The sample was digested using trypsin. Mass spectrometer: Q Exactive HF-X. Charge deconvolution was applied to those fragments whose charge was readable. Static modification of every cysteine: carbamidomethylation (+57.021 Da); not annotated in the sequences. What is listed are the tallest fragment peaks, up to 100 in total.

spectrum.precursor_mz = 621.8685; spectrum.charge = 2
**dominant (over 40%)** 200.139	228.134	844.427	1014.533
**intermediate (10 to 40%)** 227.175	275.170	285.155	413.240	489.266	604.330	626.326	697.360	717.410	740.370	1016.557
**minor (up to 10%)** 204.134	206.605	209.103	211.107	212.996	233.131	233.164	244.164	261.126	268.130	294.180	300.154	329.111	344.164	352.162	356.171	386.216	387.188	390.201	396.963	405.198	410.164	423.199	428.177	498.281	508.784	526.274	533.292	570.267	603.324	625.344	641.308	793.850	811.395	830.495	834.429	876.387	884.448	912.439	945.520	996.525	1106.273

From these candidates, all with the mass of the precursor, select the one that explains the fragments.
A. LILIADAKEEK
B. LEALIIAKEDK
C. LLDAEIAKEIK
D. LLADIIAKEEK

LLADIIAKEEK, labeled D. Matched ions (b and y): 6 for A, 0 for B, 5 for C and 10 for D.

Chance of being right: 99%
Peaks accounted for: b2 = 227.175; y3-H2O = 387.188; y3 = 405.198; b4 = 413.240; y9^2+ = 508.784; y4 = 533.292; y5 = 604.330; y6 = 717.410; y7 = 830.495; y8 = 945.520; y9 = 1016.557